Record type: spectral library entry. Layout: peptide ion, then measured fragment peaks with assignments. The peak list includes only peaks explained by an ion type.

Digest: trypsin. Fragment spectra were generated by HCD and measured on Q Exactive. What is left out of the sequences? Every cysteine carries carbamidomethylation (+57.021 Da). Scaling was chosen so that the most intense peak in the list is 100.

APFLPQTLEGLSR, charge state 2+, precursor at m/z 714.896
1000.54: 100 <y9+>
316.17: 43 <b3+>
429.25: 19 <b4+>
500.77: 19 <y9++>
401.26: 18 <a4+>
120.08: 15 <immonium F>
169.10: 15 <b2+>
358.21: 13 <y3-NH3+>
245.13: 11 <internal PF>
141.10: 9 <a2+>
1113.63: 8 <y10+>
1260.69: 8 <y11+>
775.43: 6 <y7+>
557.32: 5 <y10++>
217.13: 5 <internal PF-CO>
679.38: 4 <y12++>
903.49: 4 <y8+>
432.26: 4 <y4+>
298.16: 3 <b3-H2O+>
175.12: 3 <y1+>
226.12: 3 <internal PQ>
561.30: 3 <y5+>
674.39: 3 <y6+>
983.52: 2 <y9-NH3+>
491.77: 2 <y9-H2O++>
492.27: 2 <y9-NH3++>
982.53: 1 <y9-H2O+>
288.17: 1 <a3+>
262.15: 1 <y2+>
258.15: 1 <internal GLS>
886.47: 1 <y8-NH3+>
Assignment confidence: high

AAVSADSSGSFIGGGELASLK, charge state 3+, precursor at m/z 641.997
831.46: 100 <y9+>
774.43: 27 <y8+>
815.35: 14 <b10-H2O+>
347.23: 10 <y3+>
717.41: 10 <y7+>
242.15: 9 <b3+>
962.42: 9 <b11-H2O+>
531.35: 8 <y5+>
418.27: 7 <y4+>
143.08: 7 <b2+>
980.43: 5 <b11+>
147.11: 5 <y1+>
515.25: 4 <b6+>
1091.61: 3 <y11+>
Assignment confidence: high

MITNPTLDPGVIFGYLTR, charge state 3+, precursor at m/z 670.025
756.40: 100 <y6+>
609.34: 86 <y5+>
869.49: 52 <y7+>
1040.51: 27 <b10+>
1139.58: 21 <b11+>
427.22: 21 <internal PTLD>
886.43: 19 <b8+>
217.14: 16 <a2+>
552.31: 16 <y4+>
1122.62: 14 <y10+>
233.16: 10 <internal IF-CO>
276.17: 10 <y2+>
245.13: 9 <b2+>
155.08: 8 <internal PG>
389.25: 8 <y3+>
205.10: 8 <internal FG>
561.82: 8 <y10++>
254.15: 8 <internal PGV>
175.12: 8 <y1+>
771.40: 7 <b7+>
177.10: 6 <internal FG-CO>
1025.57: 6 <y9+>
460.22: 6 <b4+>
378.70: 5 <y6++>
868.42: 4 <b8-H2O+>
968.56: 4 <y8+>
1121.57: 4 <b11-H2O+>
1023.49: 4 <b10-NH3+>
754.39: 4 <b7-NH3+>
270.11: 4 <internal DPG>
658.32: 4 <b6+>
1237.66: 4 <y11+>
753.39: 4 <b7-H2O+>
442.21: 4 <b4-H2O+>
261.16: 3 <internal IF>
1022.49: 3 <b10-H2O+>
775.42: 3 <y14++ 13C>
641.30: 3 <b6-NH3+>
367.23: 3 <internal PGVI>
581.30: 3 <internal PTLDPG>
199.11: 3 <internal PT>
1252.66: 3 <b12+>
259.14: 3 <y2-NH3+>
369.18: 3 <internal DPGV>
774.92: 3 <y14++>
229.12: 3 <internal LD>
Assignment confidence: high

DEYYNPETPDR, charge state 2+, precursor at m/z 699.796
714.34: 100 <y6+>
136.08: 70 <immonium Y>
245.08: 59 <b2+>
828.39: 51 <y7+>
408.14: 38 <b3+>
991.45: 33 <y8+>
175.12: 26 <y1+>
488.25: 20 <y4+>
387.20: 15 <y3+>
217.08: 15 <a2+>
299.14: 12 <internal YY-CO>
1154.52: 10 <y9+>
327.13: 8 <internal YY>
357.67: 6 <y6++>
278.11: 6 <internal YN>
102.06: 6 <immonium E>
617.28: 6 <y5+>
441.18: 6 <internal YYN>
811.36: 5 <y7-NH3+>
414.69: 4 <y7++>
571.20: 4 <b4+>
Assignment confidence: high

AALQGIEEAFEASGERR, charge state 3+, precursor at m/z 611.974
725.85: 100 <y13++>
781.37: 40 <y14-NH3++>
789.88: 34 <y14++>
175.12: 28 <y1+>
640.80: 21 <y11++>
846.42: 20 <y15++>
242.15: 13 <internal LQ>
697.34: 11 <y12++>
576.28: 8 <y10++>
143.08: 8 <b2+>
511.75: 7 <y9++>
780.88: 7 <y14-H2O++>
256.17: 7 <b3+>
157.13: 6 <internal AL-CO>
185.13: 6 <internal AL>
143.12: 5 <internal GI-CO>
331.22: 5 <y2+>
171.11: 4 <internal GI>
187.07: 4 <internal GE>
675.36: 4 <y6+>
Assignment confidence: high